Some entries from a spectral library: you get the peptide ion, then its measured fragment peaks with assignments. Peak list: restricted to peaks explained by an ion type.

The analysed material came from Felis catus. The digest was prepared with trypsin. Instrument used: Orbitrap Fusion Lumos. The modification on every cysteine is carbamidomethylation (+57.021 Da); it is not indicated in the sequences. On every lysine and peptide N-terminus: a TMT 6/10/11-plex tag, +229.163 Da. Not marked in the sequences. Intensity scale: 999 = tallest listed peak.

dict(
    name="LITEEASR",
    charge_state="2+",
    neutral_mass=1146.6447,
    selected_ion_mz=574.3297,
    MZ=[102.0547, 112.0865, 158.0920, 175.1184, 230.1695, 245.1240, 262.1516, 315.2592, 316.1602, 333.1875, 343.2537, 456.3374, 462.2302, 557.3833, 565.3235, 591.2728, 686.4279, 692.3199, 787.4717, 805.4026, 815.4685, 858.5109, 886.5072, 973.5337],
    y=[59, 92, 155, 894, 999, 138, 50, 158, 52, 333, 414, 191, 183, 113, 360, 63, 367, 216, 102, 437, 582, 128, 271, 396],
    assignment=["immonium E", "immonium R-NH3", "y1-NH3", "y1", "tag ion", "y2-NH3", "y2", "a1", "y3-NH3", "y3", "b1", "b2", "y4", "b3", "precursor-H2O^2", "y5", "b4", "y6", "a5", "y7", "b5", "a6", "b6", "b7"]
)
Confidence: 95%

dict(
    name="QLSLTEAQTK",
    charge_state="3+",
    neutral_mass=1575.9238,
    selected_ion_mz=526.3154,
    MZ=[101.0705, 102.0543, 230.1572, 230.1692, 358.2273, 376.2743, 459.3111, 471.3110, 477.3214, 540.3336, 558.3436, 587.3685, 605.3799, 671.4268, 676.4197, 754.4619, 788.4387, 805.4617, 901.5237],
    y=[65, 176, 66, 786, 123, 999, 69, 179, 439, 108, 276, 67, 145, 209, 56, 122, 58, 60, 59],
    assignment=["immonium Q", "immonium E", "y2-H2O^2", "tag ion", "b1", "y1", "y2-H2O", "b2", "y2", "b3-H2O", "b3", "y3-H2O", "y3", "b4", "y4", "b5-H2O", "y5-NH3", "y5", "b6"]
)
Confidence: 99%

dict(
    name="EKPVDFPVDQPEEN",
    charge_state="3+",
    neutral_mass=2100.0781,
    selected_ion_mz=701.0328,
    MZ=[102.0548, 133.0600, 199.1071, 227.1017, 230.1693, 244.0917, 312.1545, 356.1447, 358.7374, 359.2125, 456.7981, 488.1990, 514.3115, 587.8455, 636.3724, 685.9063, 743.4197, 807.4492, 1027.6157, 1174.6826],
    y=[41, 171, 182, 305, 536, 134, 102, 193, 92, 86, 159, 144, 999, 801, 302, 222, 781, 381, 186, 215],
    assignment=["immonium E", "y1", "internal PE-CO", "internal PE", "tag ion", "y2-H2O", "internal PVD", "internal PEE", "b2^2", "b1", "b4^2", "y4", "b5^2", "b6^2", "b7^2", "b8^2", "b9^2", "b10^2", "b5", "b6"]
)
Confidence: 99%

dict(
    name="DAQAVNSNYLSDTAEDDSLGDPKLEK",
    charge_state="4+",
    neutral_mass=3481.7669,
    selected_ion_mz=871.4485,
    MZ=[136.0752, 230.1698, 345.1972, 376.2756, 416.2339, 505.3175, 536.8597, 544.2916, 587.3351, 594.3710, 615.3298, 618.4011, 622.8846, 679.4260, 714.3975, 722.9407, 780.4534, 828.4391, 837.9678, 897.4535, 902.4887, 938.0081, 988.5305, 1011.5013, 1029.5139, 1046.0431, 1072.7104, 1080.5582, 1089.5592, 1192.5752, 1305.6606],
    y=[172, 125, 43, 161, 37, 60, 999, 134, 42, 36, 295, 51, 85, 45, 299, 78, 106, 129, 118, 24, 127, 136, 66, 24, 187, 63, 192, 29, 116, 104, 41],
    assignment=["immonium Y", "tag ion", "b1", "y1", "b2", "y2", "y5^2", "b3", "a4", "y6^2", "b4", "y3", "y7^2", "y8^2", "b5", "y9^2", "y10^2", "b6", "y11^2", "b7-H2O", "y12^2", "y13^2", "y14^2", "b8-H2O", "b8", "y15^2", "y5", "y16-H2O^2", "y16^2", "b9", "b10"]
)
Confidence: 99%

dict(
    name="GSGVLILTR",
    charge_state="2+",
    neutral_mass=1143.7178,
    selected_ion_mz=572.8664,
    MZ=[112.0868, 158.0920, 175.1187, 215.1391, 230.1700, 259.1402, 259.1977, 276.1668, 287.1916, 372.2242, 374.2234, 389.2509, 431.2460, 485.3076, 502.3209, 530.3139, 563.8611, 643.3978, 714.4863, 728.4846, 756.4814, 771.5056, 858.5395, 869.5662, 952.5942],
    y=[47, 65, 553, 40, 486, 154, 28, 76, 71, 125, 47, 62, 55, 38, 116, 397, 227, 999, 39, 82, 779, 58, 130, 255, 39],
    assignment=["immonium R-NH3", "y1-NH3", "y1", "internal LT", "tag ion", "y2-NH3", "a1", "y2", "b1", "y3-NH3", "b2", "y3", "b3", "y4-NH3", "a4", "b4", "precursor-H2O^2", "b5", "y6", "a6", "b6", "y7", "y8", "b7", "b8-H2O"]
)
Confidence: 99%

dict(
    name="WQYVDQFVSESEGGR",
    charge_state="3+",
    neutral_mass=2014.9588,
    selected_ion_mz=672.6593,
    MZ=[120.0806, 136.0755, 175.1186, 230.1699, 244.0926, 289.1620, 388.2553, 416.2497, 505.2372, 544.3079, 634.2813, 679.3750, 707.3718, 721.3114, 728.3237, 778.4498, 806.4456, 820.3801, 921.4675, 967.4476, 1049.5233],
    y=[724, 448, 217, 903, 115, 145, 75, 206, 238, 579, 137, 107, 581, 999, 415, 90, 669, 488, 517, 268, 547],
    assignment=["immonium F", "immonium Y", "y1", "tag ion", "internal EGG", "y3", "a1", "b1", "y5", "b2", "y6", "a3", "b3", "y7", "y13-NH3^2", "a4", "b4", "y8", "b5", "y9", "b6"]
)
Confidence: 99%